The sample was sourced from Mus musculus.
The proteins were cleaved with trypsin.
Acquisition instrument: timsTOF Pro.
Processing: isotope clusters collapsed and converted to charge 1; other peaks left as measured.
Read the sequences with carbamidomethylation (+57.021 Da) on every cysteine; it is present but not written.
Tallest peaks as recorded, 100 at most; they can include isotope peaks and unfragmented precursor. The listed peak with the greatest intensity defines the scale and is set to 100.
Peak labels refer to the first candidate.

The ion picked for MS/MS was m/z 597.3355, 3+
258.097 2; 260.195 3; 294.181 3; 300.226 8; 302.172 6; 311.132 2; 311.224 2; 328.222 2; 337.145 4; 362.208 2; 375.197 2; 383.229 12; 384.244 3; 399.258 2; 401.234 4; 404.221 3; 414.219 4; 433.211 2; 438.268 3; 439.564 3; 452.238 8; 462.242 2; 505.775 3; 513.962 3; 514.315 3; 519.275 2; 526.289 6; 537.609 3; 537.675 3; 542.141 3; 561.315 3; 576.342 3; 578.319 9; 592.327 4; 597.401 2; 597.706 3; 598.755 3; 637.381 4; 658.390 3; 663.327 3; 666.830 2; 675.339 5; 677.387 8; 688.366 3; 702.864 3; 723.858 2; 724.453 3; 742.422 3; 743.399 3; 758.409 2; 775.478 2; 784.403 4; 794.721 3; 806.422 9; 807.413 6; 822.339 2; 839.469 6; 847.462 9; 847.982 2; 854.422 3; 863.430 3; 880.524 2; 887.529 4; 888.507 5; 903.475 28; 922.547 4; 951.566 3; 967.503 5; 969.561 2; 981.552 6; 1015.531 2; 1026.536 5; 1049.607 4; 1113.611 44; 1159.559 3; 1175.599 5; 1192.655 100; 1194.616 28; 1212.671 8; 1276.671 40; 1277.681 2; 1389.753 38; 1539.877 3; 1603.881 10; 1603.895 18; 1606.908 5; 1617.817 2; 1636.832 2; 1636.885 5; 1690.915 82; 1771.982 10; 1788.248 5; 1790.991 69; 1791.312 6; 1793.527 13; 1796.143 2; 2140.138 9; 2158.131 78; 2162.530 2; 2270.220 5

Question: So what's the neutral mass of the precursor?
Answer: By the relation M = (m/z − 1.00728) × 3, M is 1788.985 Da.

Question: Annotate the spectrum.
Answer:
ion	m/z
y(2)	260.195
y(6)	806.422
y(7)	903.475
y(7) 2+	452.238
y(9)	1113.611
y(10)	1276.671
y(11)	1389.753
y(12)	1603.895
y(13)	1690.915
b(3)	401.234
b(4)	514.315
b(5)	677.387
b(7)	887.529
b(9) 2+	561.315
y(6)-CH4SO	742.422
y(7)-CH4SO	839.469
y(9)-CH4SO	1049.607
y(10)-CH4SO	1212.671
y(12)-CH4SO	1539.877
b(3)-H2O	383.229
int(SK[+86.0368]IY)	578.319
y(10) isotope	1277.681

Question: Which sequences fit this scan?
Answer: VSK[+86.0368]IYPLPHM[+15.9949]YVIK (0.90)

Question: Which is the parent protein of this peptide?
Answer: Succinate dehydrogenase [ubiquinone] iron-sulfur subunit, mitochondrial (Sdhb, Q9CQA3), residues 126 to 139.

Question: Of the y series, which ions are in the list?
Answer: y2, y6, y7, y9, y10, y11, y12 and y13.